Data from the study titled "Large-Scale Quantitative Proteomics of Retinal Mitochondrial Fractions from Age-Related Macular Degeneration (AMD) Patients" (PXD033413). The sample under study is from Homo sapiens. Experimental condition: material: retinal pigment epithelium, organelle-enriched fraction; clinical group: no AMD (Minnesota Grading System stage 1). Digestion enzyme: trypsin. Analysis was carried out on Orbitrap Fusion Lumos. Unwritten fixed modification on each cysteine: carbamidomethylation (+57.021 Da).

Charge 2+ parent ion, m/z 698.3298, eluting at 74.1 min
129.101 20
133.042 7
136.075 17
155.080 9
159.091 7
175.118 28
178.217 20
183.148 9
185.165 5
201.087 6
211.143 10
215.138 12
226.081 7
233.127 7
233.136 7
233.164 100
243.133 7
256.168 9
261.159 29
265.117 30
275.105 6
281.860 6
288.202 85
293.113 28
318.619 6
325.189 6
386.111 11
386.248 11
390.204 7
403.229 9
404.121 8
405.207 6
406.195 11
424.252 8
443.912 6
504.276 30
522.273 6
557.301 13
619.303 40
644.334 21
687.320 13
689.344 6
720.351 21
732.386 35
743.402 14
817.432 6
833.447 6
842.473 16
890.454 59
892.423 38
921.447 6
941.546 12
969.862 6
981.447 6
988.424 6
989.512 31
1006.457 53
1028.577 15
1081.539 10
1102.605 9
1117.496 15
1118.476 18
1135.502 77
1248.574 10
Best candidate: FLENCLDTDLR
Est. probability: 0.99
Close rivals: nothing close
Chemical formula: C59H94N16O21S | Mass error: -3.6 ppm | Matched intensity: 53% | Bonds covered: 10 of 10 | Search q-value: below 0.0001
Peak assignments:
  133.042 Imm-C(cam)
  175.118 y1
  215.138 int(LE-CO)
  233.164 a2
  243.133 int(LE)
  261.159 b2
  288.202 y2
  386.111 int(ENC-H2O)
  390.204 b3
  403.229 y3
  404.121 int(ENC)
  504.276 y4
  619.303 y5
  732.386 y6
  892.423 y7
  1006.457 y8
  1117.496 y9-H2O
  1118.476 y9-NH3
  1135.502 y9
  1248.574 y10